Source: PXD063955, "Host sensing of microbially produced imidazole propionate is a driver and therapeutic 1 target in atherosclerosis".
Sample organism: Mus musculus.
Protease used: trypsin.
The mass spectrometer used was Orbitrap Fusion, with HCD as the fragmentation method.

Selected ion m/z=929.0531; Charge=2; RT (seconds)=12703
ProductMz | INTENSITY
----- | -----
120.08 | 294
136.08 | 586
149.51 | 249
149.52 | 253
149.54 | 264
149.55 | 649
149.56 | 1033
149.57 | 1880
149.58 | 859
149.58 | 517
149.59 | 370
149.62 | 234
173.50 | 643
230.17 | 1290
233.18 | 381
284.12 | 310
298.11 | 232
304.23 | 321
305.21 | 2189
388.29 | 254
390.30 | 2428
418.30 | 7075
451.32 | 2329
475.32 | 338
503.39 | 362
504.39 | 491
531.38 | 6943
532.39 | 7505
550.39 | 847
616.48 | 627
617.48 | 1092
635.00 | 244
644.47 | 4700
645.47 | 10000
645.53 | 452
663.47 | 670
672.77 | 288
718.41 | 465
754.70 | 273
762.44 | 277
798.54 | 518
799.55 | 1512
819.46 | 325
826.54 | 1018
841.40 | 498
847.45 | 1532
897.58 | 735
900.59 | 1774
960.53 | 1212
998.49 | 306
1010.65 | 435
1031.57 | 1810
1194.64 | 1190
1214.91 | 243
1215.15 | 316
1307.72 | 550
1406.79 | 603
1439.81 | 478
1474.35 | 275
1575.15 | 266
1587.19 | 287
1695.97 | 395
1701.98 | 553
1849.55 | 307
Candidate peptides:
* (tmtpro)-IGNEEIAYLVK(tmtpro) (99%)
Modified residues: a TMTpro tag on the N-terminus and a TMTpro tag on K11
Elemental formula: C73[13C]14H143N15[15N]4O24
Monoisotopic mass: 1856.0904 Da
Precursor mass error: +0.6 ppm
Cleavages seen: 9 of 10
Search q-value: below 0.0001
Organism: Mus musculus
Order not shown by the fragments: N3-E4
Assignments: Imm-Y at 136.08 | whole tag at 305.21 | a1 at 390.30 | b1 at 418.30 | y1 at 451.32 | b2 at 475.32 | y2 at 550.39 | y3 at 663.47 | b4 at 718.41 | a5 at 819.46 | y4 at 826.54 | b5 at 847.45 | y5 at 897.58 | b6 at 960.53 | b7 at 1031.57 | b8 at 1194.64 | b9 at 1307.72 | b10 at 1406.79 | y10 at 1439.81